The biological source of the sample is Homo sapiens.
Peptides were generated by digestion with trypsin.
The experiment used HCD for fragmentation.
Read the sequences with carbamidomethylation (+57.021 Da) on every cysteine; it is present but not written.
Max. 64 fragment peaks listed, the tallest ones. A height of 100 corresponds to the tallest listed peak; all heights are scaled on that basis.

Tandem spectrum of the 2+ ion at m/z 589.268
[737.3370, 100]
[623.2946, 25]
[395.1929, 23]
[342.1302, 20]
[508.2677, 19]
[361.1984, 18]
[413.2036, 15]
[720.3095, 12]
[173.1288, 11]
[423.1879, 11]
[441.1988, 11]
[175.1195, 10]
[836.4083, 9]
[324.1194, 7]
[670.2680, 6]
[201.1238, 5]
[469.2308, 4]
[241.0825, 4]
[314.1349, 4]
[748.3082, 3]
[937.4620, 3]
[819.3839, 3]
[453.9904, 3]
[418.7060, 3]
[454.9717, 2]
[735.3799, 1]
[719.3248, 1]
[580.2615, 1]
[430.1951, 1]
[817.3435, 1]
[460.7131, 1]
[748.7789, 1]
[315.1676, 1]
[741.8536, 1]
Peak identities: {"y1+": 175.1195, "y2+": 361.1984, "y3+": 508.2677, "y4+": 623.2946, "y5+": 737.3370, "y6+": 836.4083, "y6++": 418.7060, "y7+": 937.4620, "y7++": 469.2308, "b2+": 241.0825, "b3+": 342.1302, "b4+": 441.1988, "b6+": 670.2680, "b7+": 817.3435, "y5-H2O+": 719.3248, "y5-NH3+": 720.3095, "y6-NH3+": 819.3839, "y7-NH3++": 460.7131, "b3-H2O+": 324.1194, "b4-H2O+": 423.1879, "a3+": 314.1349, "a4+": 413.2036, "prec-H2O++": 580.2615, "int. TV-CO": 173.1288, "int. TV": 201.1238, "int. TVN": 315.1676, "int. TVND": 430.1951}
Sequence: (pyro)-QETVNDFWR, probability 99%
Chemical formula: C53H72N14O17 | Monoisotopic mass: 1176.5200 Da | Share of listed intensity explained: 90% | Bonds covered: 7 of 8 | Source protein: Receptor-type tyrosine-protein phosphatase epsilon (PTPRE, P23469) | Species: Homo sapiens | Measured neutral mass: 1176.521 Da | Residues the ladder does not order: Q1-E2